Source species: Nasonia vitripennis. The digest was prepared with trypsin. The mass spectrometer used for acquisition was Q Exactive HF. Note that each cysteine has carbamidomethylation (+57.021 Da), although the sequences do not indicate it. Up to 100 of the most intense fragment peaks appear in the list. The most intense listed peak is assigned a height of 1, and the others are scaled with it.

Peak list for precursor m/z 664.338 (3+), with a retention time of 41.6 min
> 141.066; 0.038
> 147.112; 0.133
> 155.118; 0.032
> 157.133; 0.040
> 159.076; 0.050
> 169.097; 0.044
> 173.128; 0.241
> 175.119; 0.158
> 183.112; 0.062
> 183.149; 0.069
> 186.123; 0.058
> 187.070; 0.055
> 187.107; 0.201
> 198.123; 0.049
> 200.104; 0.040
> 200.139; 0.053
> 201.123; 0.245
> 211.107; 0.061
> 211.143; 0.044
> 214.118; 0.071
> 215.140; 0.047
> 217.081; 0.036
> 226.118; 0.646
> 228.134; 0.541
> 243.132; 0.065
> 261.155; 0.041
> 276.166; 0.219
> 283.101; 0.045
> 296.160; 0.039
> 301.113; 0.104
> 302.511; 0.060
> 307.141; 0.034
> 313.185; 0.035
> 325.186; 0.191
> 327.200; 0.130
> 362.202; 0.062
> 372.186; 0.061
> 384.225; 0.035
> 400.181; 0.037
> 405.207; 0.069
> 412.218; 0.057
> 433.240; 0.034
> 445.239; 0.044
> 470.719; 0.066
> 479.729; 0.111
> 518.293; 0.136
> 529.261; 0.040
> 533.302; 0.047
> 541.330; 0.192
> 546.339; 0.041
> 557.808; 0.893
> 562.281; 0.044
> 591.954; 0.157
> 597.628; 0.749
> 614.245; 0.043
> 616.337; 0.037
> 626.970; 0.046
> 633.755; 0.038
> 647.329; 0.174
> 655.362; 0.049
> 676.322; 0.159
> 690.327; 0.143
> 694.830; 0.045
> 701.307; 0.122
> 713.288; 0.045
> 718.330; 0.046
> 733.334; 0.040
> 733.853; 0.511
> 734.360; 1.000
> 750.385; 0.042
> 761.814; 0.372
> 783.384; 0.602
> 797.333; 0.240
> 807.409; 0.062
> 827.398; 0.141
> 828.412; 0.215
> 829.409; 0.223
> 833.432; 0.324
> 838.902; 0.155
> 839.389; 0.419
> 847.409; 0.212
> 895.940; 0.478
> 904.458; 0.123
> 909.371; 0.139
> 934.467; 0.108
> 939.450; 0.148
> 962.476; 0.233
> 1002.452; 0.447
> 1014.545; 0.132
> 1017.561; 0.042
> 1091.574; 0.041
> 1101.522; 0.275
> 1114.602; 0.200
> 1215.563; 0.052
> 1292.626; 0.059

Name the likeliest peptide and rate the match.
LSPQVSSSDKEVSELETR
Estimated probability: 99%

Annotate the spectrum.
173.13: a2
175.12: y1
183.11: b2-18
201.12: b2
276.17: y2
325.19: int PQV
405.21: y3
412.22: int SPQV
518.29: y4
597.63: y16^3
647.33: y5
690.33: y12^2
733.85: y13^2
734.36: y6
783.38: y14^2
833.43: y7
838.90: y15-17^2
847.41: y15^2
895.94: y16^2
939.45: y17^2
962.48: y8
1292.63: y11
Apparently also in the isolation window: ADGGVAPCDQLTGHCFCK (3+, m/z 664.95): y1 147.11, b2 187.07, b4 301.11, y2 307.14, b5 400.18, y4 614.25, y7 909.37